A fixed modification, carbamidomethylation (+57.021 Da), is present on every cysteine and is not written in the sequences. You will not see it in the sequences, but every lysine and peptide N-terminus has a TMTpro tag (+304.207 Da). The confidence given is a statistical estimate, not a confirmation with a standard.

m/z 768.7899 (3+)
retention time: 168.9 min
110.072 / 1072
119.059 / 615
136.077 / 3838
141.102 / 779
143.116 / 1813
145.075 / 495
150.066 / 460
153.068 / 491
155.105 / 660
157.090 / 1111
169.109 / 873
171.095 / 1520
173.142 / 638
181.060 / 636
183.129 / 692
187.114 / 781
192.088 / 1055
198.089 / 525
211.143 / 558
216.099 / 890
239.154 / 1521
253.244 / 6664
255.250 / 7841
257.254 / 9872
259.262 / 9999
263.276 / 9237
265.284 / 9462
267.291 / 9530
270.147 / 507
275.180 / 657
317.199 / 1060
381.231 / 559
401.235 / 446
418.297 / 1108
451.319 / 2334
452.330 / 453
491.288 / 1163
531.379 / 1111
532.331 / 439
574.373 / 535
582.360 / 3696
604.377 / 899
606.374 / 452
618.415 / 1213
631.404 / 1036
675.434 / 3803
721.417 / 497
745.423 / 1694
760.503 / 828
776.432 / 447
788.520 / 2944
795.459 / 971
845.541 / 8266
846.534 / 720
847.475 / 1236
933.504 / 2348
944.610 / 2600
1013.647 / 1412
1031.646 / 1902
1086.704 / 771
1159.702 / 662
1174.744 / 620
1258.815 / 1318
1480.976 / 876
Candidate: ILSGIGVSQVLSTYMK
Match confidence: 99%
Monoisotopic mass: 2303.3420 Da
Backbone bonds with an ion: 13 of 15
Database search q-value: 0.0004
Order not fixed by the main ion series: V10-L11, S12-T13
Peaks accounted for: Y immonium (136.077) | b1 (418.297) | y1 (451.319) | b2 (531.379) | y2 (582.360) | b3 (618.415) | b4 (675.434) | y3 (745.423) | b5 (788.520) | b6 (845.541) | y5 (933.504) | b7 (944.610) | b8 (1031.646) | b9 (1159.702)

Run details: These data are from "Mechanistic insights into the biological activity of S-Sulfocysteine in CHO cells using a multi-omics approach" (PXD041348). Source species: Cricetulus griseus. Conditions of this sample: run type: fraction series; strain: CHO-K1 GS; material: cells; extract: tryptic peptides, high pH reversed-phase fraction; fraction: fraction 4. The protease used was trypsin. What were the spectra measured on? timsTOF Pro.